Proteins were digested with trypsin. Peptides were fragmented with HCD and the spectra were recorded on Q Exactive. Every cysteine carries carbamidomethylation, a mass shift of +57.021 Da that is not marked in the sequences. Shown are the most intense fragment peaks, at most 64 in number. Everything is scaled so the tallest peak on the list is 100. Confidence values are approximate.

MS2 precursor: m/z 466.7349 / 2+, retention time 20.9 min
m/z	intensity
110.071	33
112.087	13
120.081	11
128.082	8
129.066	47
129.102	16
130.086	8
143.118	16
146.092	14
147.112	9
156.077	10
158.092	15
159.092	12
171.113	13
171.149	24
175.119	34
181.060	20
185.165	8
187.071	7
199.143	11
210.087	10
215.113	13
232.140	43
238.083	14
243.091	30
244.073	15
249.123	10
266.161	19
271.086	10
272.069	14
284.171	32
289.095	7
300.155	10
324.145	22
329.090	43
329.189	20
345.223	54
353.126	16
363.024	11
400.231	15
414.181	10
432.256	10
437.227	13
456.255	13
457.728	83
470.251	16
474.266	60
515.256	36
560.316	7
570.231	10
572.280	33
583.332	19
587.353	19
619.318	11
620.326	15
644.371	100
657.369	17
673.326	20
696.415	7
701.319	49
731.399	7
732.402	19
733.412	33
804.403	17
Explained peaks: y1 175.12; y2 232.14; y3 345.22; y4 474.27; y5 587.35; y6 644.37; y7 804.40; b2 289.10; b6 701.32; y1-NH3 158.09; y2-NH3 215.11; y4-H2O 456.26; b2-H2O 271.09; b2-NH3 272.07; b3-NH3 329.09; b5-H2O 570.23; precursor-H2O++ 457.73; internal GL-CO 143.12; internal GL 171.11; internal GLE 300.16; imm. R-NH3 112.09
Suggested sequence: QCGLEIGR 0.99
Monoisotopic mass: 931.4546 Da | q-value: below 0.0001 | Measured neutral mass: 931.455 Da